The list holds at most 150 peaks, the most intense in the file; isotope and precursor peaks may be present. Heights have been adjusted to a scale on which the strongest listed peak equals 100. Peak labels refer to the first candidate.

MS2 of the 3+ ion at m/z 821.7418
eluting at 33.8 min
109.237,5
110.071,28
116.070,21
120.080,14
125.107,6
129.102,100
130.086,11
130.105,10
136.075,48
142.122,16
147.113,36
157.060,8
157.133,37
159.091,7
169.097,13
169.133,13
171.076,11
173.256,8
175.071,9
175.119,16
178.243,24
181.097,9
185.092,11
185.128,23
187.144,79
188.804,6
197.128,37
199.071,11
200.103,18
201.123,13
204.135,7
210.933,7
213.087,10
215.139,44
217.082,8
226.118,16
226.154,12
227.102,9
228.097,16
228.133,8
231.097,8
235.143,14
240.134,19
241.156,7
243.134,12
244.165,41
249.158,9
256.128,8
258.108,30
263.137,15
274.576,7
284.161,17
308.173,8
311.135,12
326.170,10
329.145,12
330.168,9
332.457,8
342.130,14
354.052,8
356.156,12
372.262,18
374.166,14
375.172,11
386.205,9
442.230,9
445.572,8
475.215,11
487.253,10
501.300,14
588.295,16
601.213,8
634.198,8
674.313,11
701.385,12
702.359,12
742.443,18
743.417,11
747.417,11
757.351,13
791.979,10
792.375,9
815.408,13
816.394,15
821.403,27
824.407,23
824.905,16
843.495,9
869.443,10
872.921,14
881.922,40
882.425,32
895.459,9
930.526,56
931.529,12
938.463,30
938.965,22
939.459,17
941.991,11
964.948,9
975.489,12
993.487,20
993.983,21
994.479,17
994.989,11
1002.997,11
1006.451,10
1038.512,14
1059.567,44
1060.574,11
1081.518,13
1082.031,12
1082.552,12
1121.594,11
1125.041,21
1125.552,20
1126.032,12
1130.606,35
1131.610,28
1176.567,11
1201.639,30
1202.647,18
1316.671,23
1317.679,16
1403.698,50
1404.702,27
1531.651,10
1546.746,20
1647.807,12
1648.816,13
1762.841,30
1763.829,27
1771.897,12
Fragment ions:
y1-H2O+: 129.102
y1-NH3+: 130.086
y1-H2O+ iso1: 130.105
y1+: 147.113
SS-H2O internal: 157.060
SS internal: 175.071
a2+: 187.144
b2-H2O+: 197.128
DT-H2O internal: 199.071
AQ internal: 200.103
E[Methyl]S-H2O internal: 213.087
b2+: 215.139
DT internal: 217.082
y2-H2O+: 226.154
E[Methyl]S internal: 231.097
y2+: 244.165
QE internal: 258.108
b3-H2O+: 284.161
IDT internal: 330.168
y3+: 372.262
SSAQ internal: 374.166
QEK internal: 386.205
b5-H2O+: 442.230
y4+: 501.300
b6+: 588.295
b7+: 701.385
y13++: 702.359
y6+: 742.443
y15-H2O++: 815.408
y15++: 824.407
y15++ iso1: 824.905
y7+: 843.495
y16-H2O++: 872.921
y16++: 881.922
y16++ iso1: 882.425
y8+: 930.526
y8+ iso1: 931.529
y17++: 938.463
y17++ iso1: 938.965
y17++ iso2: 939.459
y18-H2O++: 993.487
y18-H2O++ iso1: 993.983
y18-H2O++ iso2: 994.479
y18-H2O++ iso3: 994.989
y9+: 1059.567
y9+ iso1: 1060.574
y20++: 1081.518
y21++: 1125.041
y21++ iso1: 1125.552
y10+: 1130.606
y10+ iso1: 1131.610
y11+: 1201.639
y11+ iso1: 1202.647
y12+: 1316.671
y12+ iso1: 1317.679
y13+: 1403.698
y13+ iso1: 1404.702
y14+: 1546.746
y15+: 1647.807
y15+ iso1: 1648.816
y16+: 1762.841
y16+ iso1: 1763.829
Proposed sequence: ITSSAQIDTE[Methyl]SDAAESTLQEKPK
Probability: 90%
PTMs: methylation on E10 | Precursor error: +0.5 ppm | Intensity explained: 61% | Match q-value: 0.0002 | Order not fixed by the main ion series: I1-T2, S4-Q6, L18-Q19

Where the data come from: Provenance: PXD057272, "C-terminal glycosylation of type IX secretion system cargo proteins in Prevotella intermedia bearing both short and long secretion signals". Species of origin: Prevotella intermedia ATCC 25611 = DSM 20706. Sample conditions: strain: ATCC 25611; medium: brain-heart infusion and tryptic soy broth with hemin, vitamin K and cysteine; time: 24 h growth. Peptides were generated by digestion with trypsin. The measurements were made on Orbitrap Fusion Lumos.